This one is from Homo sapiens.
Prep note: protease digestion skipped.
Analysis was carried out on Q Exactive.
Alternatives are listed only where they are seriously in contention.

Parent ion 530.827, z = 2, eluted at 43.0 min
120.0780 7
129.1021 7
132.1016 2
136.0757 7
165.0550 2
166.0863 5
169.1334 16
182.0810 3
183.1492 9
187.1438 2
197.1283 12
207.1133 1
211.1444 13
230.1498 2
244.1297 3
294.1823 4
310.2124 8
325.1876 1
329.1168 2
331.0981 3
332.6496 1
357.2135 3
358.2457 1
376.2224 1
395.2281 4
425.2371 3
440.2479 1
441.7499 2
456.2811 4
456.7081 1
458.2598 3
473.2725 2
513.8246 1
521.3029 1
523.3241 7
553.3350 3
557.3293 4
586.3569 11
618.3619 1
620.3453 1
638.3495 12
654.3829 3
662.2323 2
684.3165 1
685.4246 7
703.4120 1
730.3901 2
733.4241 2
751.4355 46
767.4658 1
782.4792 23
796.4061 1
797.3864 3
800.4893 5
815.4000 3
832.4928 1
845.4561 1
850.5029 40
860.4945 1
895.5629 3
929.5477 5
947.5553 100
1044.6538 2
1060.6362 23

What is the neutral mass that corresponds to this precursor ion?
By the relation M = (m/z − 1.00728) × 2, M is 1059.639 Da.

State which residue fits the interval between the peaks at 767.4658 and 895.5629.
Peak-to-peak difference 128.0971; matches lysine (K), residue mass 128.0950.

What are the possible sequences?
LPVLDKTKF (near certain, 99%)

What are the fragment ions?
166.09: y1; 169.13: int(PV-CO); 183.15: a2; 197.13: int(PV); 211.14: b2; 230.15: int(KT); 244.13: int(DK); 294.18: y2; 310.21: b3; 357.21: int(LDK); 358.25: int(KTK); 376.22: y6 2+; 395.23: y3; 425.24: int(PVLD); 456.28: int(VLDK); 458.26: int(LDKT); 473.27: int(DKTK); 523.32: y4; 553.34: int(PVLDK); 620.35: y5-H2O; 638.35: y5; 654.38: int(PVLDKT); 733.42: y6-H2O; 751.44: y6; 767.47: b7; 832.49: y7-H2O; 850.50: y7; 895.56: b8; 929.55: y8-H2O; 947.56: y8; 1060.64: p

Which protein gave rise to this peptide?
Microtubule-associated protein 1 light chain 3 beta 2 (MAP1LC3B2, A6NCE7), residues 44 to 52; the same sequence is also encoded elsewhere (other genes: 2).

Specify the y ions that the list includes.
y1, y2, y3, y4, y5, y6, y7 and y8.